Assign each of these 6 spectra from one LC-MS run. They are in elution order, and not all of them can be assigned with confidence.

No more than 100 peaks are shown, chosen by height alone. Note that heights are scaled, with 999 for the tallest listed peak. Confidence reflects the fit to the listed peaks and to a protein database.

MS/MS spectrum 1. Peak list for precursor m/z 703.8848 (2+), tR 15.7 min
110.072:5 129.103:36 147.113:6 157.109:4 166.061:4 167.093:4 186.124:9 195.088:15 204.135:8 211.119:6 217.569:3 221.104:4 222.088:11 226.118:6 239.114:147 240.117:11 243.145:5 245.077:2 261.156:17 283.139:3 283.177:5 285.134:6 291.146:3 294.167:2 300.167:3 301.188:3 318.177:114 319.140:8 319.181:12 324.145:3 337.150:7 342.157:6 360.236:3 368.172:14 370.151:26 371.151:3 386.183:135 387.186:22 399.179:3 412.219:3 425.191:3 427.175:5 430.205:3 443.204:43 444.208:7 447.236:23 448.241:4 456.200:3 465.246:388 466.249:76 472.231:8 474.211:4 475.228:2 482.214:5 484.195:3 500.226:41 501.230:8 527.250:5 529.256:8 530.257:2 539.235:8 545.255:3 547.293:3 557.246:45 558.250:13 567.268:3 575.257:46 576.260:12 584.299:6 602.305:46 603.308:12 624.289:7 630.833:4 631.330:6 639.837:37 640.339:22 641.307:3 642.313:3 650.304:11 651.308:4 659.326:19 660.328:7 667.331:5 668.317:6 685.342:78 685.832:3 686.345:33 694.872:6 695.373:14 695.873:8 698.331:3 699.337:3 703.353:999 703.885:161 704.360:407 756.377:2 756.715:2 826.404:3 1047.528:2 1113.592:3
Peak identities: 147.113 -> y1 +K, 360.236 -> y3 +GR, 1113.592 -> y12, 294.167 -> b2 +RH, 1047.528 -> b11, 630.833 -> b13^2 +GR, 129.103 -> y1-H2O, 694.872 -> parent-H2O^2, 695.373 -> parent-NH3^2, 703.885 -> parent^2, 110.072 -> Imm-H, 631.330 -> b13^2+i, 695.873 -> parent-NH3^2+i
Top candidate: RHPVVAGGSGEGRK, low, 60%

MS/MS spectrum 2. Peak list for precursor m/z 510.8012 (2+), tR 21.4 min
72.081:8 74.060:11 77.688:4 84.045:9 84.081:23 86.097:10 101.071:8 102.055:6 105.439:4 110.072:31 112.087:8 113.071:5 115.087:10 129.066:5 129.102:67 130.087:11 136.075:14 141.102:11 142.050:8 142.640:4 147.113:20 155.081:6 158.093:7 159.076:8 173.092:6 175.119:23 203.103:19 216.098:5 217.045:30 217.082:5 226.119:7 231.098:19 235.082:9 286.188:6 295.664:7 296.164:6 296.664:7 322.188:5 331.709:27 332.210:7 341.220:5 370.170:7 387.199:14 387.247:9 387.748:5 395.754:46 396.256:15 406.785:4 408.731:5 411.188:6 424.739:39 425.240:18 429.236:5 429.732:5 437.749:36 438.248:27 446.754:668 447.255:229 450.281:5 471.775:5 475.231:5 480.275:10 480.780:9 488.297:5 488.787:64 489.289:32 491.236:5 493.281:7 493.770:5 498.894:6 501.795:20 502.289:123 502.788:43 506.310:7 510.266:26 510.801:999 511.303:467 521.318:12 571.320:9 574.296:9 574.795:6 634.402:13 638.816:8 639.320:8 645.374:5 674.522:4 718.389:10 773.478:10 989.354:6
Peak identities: 147.113 -> y1 +K, 450.281 -> y3 +FR, 521.318 -> y4 +A, 634.402 -> y5 +L, 395.754 -> y6^2 +R, 231.098 -> b2 +TE, 387.199 -> b3 +R, 571.320 -> b5 +LA, 718.389 -> b6 +F, 437.749 -> b7^2 +R, 129.102 -> y1-H2O, 130.087 -> y1-NH3, 286.188 -> y2-NH3, 773.478 -> y6-NH3, 387.247 -> y6-NH3^2, 370.170 -> b3-NH3, 429.236 -> b7-NH3^2, 74.060 -> a1, 203.103 -> a2, 501.795 -> parent-H2O^2, 502.289 -> parent-NH3^2, 510.801 -> parent^2, 488.297 -> int. RLAF, 84.045 -> Imm-E-H2O, 84.081 -> Imm-K-NH3, 86.097 -> Imm-L/I, 102.055 -> Imm-E, 112.087 -> Imm-R-NH3, 387.748 -> y6-NH3^2+i, 396.256 -> y6^2+i, 438.248 -> b7^2+i, 502.788 -> parent-NH3^2+i, 511.303 -> parent^2+i
Top candidate: TERLAFRK, high, 99%
Organism: Mus musculus | Residues the ladder does not order: T1-E2

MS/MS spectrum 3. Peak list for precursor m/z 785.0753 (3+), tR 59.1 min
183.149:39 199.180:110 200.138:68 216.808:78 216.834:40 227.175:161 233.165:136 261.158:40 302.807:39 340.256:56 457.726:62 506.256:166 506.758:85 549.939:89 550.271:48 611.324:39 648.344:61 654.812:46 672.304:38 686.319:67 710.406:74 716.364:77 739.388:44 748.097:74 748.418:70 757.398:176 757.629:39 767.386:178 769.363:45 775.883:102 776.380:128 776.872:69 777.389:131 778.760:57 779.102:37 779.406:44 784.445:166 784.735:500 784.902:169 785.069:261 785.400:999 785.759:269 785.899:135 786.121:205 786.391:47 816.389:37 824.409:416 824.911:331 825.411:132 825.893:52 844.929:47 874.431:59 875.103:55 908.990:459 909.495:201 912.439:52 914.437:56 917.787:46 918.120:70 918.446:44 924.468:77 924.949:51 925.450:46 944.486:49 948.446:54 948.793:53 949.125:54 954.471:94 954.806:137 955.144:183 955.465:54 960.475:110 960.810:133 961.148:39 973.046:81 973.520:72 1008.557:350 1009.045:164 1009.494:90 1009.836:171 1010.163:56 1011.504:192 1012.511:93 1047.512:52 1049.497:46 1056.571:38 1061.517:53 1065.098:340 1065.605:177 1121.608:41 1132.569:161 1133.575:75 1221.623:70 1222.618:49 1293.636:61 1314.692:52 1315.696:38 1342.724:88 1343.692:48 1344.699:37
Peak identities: 648.344 -> y5, 777.389 -> y6 +E, 914.437 -> y7 +H, 457.726 -> y7^2, 1011.504 -> y8 +P, 506.256 -> y8^2, 1221.623 -> y10 +PL, 611.324 -> y10^2, 948.446 -> b9, 1061.517 -> b10 +L, 1132.569 -> b11 +A, 1342.724 -> b13 +PL, 844.929 -> b16-NH3^2, 960.475 -> b18-H2O^2, 779.406 -> parent-NH3^3, 785.069 -> parent^3, 506.758 -> y8^2+i, 1012.511 -> y8+i, 1133.575 -> b11+i, 1222.618 -> y10+i
Top candidate: TSSASRPNFLAPLPHEMTQLR, fairly high, 90%
Organism: Mus musculus | Residues the ladder does not order: T1-F9, P12-L13, M17-R21

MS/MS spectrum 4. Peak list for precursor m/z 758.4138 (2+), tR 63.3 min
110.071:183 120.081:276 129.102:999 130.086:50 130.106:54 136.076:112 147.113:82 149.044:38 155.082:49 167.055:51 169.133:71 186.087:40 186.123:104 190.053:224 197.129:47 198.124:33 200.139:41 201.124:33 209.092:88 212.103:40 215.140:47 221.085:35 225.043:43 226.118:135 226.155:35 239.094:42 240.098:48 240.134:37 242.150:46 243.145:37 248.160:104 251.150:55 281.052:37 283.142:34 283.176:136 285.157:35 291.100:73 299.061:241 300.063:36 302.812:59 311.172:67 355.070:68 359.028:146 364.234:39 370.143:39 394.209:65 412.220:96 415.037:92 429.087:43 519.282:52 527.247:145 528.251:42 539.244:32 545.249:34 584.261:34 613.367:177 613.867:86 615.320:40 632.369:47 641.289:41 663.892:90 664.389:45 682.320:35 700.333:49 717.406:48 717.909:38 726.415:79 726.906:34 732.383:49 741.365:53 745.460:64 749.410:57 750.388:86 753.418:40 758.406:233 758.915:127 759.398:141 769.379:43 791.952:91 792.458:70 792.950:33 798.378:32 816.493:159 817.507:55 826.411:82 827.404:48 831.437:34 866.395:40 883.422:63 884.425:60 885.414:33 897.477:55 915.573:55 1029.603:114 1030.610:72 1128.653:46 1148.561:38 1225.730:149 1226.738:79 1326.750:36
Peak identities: 147.113 -> y1 +K, 248.160 -> y2 +T, 519.282 -> y4 +RD, 632.369 -> y5 +I, 745.460 -> y6 +L, 816.493 -> y7 +A, 915.573 -> y8 +V, 1029.603 -> y9 +N, 1128.653 -> y10 +V, 1225.730 -> y11 +P, 613.367 -> y11^2, 1326.750 -> y12 +T, 663.892 -> y12^2, 190.053 -> b1 +[Acetyl]-M[Oxidation], 291.100 -> b2 +T, 700.333 -> b6, 129.102 -> y1-H2O, 130.086 -> y1-NH3, 370.143 -> b3-H2O, 682.320 -> b6-H2O, 726.415 -> parent-CH4SO^2, 749.410 -> parent-H2O^2, 285.157 -> int. NVA, 311.172 -> int. PVN, 412.220 -> int. TPVN, 130.106 -> y1-H2O+i, 613.867 -> y11^2+i, 664.389 -> y12^2+i, 1030.610 -> y9+i, 1226.738 -> y11+i
Top candidate: [Acetyl]-M[Oxidation]TPVNVALIRDTK, high, 99%
Organism: Mus musculus | Residues the ladder does not order: R10-D11

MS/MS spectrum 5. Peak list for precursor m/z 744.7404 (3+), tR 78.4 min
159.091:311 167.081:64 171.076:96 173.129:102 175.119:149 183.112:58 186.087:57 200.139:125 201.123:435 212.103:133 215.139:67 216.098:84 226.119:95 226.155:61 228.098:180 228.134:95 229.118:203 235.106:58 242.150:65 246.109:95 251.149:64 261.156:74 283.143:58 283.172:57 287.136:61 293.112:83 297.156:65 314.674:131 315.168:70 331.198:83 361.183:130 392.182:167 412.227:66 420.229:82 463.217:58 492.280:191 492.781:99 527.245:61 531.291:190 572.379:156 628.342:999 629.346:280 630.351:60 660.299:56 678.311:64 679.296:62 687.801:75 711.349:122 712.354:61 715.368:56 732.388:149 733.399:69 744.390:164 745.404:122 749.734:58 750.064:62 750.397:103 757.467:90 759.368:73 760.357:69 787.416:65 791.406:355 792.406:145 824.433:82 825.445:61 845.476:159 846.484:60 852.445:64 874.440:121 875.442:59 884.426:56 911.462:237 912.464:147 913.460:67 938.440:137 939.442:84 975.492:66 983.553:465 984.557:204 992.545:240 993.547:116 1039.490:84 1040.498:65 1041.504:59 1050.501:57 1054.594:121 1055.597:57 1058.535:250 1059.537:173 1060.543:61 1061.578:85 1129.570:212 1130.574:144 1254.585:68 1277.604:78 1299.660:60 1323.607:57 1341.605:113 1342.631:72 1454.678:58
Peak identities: 572.379 -> y5, 757.467 -> y7 +NA, 983.553 -> y9 +PE, 492.280 -> y9^2, 1054.594 -> y10 +A, 824.433 -> y14^2, 732.388 -> b6, 845.476 -> b7 +I, 992.545 -> b8 +F, 715.368 -> b6-NH3, 159.091 -> Imm-W, 492.781 -> y9^2+i, 846.484 -> b7+i, 984.557 -> y9+i, 993.547 -> b8+i, 1055.597 -> y10+i
Top candidate: KEDLVFIFWAPENAPLKSK, high, 99%
Organism: Mus musculus | Residues the ladder does not order: K1-V5, P11-E12, N13-A14, P15-K19
Further peaks fit a co-eluting peptide: DLYANTVLSGGTTM[Oxidation]YPGIADR, charge 3, m/z 744.36; its peaks: 175.119 -> y1, 229.118 -> b2, 361.183 -> y3, 392.182 -> b3, 463.217 -> b4, 531.291 -> y5, 628.342 -> y6, 678.311 -> b6, 791.406 -> y7, 938.440 -> y8, 1039.490 -> y9, 1254.585 -> y12, 1341.605 -> y13

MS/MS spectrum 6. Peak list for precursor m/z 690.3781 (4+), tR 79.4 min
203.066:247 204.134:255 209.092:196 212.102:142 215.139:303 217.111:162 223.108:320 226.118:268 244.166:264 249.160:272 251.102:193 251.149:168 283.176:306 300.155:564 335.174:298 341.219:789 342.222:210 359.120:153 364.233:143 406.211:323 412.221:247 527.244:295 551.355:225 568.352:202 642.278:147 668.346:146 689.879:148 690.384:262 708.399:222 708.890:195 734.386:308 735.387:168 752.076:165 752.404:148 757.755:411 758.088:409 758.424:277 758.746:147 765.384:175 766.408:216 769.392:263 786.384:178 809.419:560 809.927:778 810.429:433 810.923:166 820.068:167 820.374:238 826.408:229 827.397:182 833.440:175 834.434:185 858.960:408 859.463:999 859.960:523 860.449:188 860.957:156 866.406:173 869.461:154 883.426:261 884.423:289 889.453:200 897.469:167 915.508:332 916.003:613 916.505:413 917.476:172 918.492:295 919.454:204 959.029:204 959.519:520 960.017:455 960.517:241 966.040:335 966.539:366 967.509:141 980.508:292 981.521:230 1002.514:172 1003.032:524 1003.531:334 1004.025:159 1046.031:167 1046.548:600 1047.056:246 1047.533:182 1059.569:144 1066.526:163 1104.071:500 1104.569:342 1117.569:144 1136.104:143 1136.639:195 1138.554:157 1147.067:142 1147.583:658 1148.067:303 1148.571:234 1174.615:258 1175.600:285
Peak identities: 244.166 -> y2 +PK, 341.219 -> y3 +P, 551.355 -> y5 +PL, 915.508 -> y16^2, 966.040 -> y17^2 +T, 757.755 -> y21^3, 215.139 -> b2 +LT, 889.453 -> b17-NH3^2, 1046.031 -> b19-H2O^2, 342.222 -> y3+i, 758.088 -> y21^3+i, 758.424 -> y21^3+2i, 916.003 -> y16^2+i, 916.505 -> y16^2+2i, 966.539 -> y17^2+i
Top candidate: LTWSPGSVTNTSLAHELWKVPLPPK, fairly high, 90%
Organism: Mus musculus | Residues the ladder does not order: L1-T2, W3-S4, P5-V8, N10-V20, P21-L22, P24-K25
Further peaks fit a co-eluting peptide: DAIYSDSSSLVSDLKGHFVTQVAMGK, charge 4, m/z 689.60; its peaks: 204.134 -> y2, 300.155 -> b3, 335.174 -> y3, 406.211 -> y4, 734.386 -> y7

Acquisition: The sample was obtained from Mus musculus. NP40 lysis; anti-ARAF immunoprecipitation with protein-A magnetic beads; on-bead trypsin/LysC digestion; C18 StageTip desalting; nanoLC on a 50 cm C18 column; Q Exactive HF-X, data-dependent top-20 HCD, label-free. Proteolytic enzyme: trypsin. Acquisition details: instrument Q Exactive HF-X, fragmentation HCD.